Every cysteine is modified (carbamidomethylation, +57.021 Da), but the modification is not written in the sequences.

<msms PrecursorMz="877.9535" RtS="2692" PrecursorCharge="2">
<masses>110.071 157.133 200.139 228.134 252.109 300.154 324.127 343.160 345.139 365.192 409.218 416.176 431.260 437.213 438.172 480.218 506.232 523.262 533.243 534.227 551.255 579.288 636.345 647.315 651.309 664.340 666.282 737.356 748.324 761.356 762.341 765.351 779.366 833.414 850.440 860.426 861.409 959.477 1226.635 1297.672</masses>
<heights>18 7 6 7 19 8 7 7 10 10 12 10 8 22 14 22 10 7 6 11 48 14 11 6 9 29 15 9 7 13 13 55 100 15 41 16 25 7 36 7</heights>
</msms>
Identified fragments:
m/z 1226.64: y(12)
m/z 431.26: y(4)
m/z 300.15: b(3)
m/z 1297.67: y(13)
m/z 959.48: y(9)
m/z 157.13: a(2)
Interpretation: ALDSAAPAVNDLADGLNK
Est. probability: 80%
Measured neutral mass: 1753.892 Da

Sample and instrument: The digesting enzyme was trypsin. The instrument was Q Exactive, and the fragmentation method was HCD.